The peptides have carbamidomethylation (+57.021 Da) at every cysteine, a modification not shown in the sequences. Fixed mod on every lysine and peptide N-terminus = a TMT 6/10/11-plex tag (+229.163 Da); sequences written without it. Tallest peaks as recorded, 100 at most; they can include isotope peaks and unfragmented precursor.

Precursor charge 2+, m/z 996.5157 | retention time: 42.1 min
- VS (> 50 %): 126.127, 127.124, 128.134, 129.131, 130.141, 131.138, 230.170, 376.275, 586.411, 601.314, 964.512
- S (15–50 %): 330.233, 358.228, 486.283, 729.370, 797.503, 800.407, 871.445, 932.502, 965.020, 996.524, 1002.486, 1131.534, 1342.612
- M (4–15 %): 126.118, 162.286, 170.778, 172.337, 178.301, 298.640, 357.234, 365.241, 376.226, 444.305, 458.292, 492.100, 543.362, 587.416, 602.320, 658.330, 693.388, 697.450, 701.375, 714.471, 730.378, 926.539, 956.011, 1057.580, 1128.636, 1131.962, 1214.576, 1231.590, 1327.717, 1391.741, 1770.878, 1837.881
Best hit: QQDGAAAMEM[Oxidation]QPLK (99%)
Molecular formula: C78[13C]8H144N20[15N]2O27S2
Calculated mass: 1991.0222 Da
Error: -2.7 ppm
Matched intensity: 81%
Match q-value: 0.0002
Observed mass: 1991.017 Da
Stretches of unproven order: P12-L13
Peak labels:
m/z 126.118: reporter ion
m/z 126.127: reporter ion
m/z 127.124: reporter ion
m/z 128.134: reporter ion
m/z 129.131: reporter ion
m/z 130.141: reporter ion
m/z 131.138: reporter ion
m/z 230.170: tag ion
m/z 330.233: a(1)
m/z 358.228: b(1)
m/z 376.275: y(1)
m/z 458.292: a(2)
m/z 486.283: b(2)
m/z 586.411: y(3)
m/z 587.416: y(3)+i
m/z 601.314: b(3)
m/z 602.320: b(3)+i
m/z 658.330: b(4)
m/z 697.450: y(4)-NH3
m/z 701.375: a(5)
m/z 714.471: y(4)
m/z 729.370: b(5)
m/z 730.378: b(5)+i
m/z 797.503: y(5)-CH4SO
m/z 800.407: b(6)
m/z 871.445: b(7)
m/z 964.512: precursor-CH4SO(2+)
m/z 965.020: precursor-CH4SO(2+)+i
m/z 1002.486: b(8)
m/z 1131.534: b(9)
m/z 1327.717: y(11)-CH4SO

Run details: Organisms in this study: Homo sapiens and Mus musculus. Experimental condition: method: TMT isobaric labelling, high pH reversed-phase fractionation, nanoLC-MS/MS DDA; fraction: fraction 10. Digestion was done with trypsin. The fragmentation method was HCD.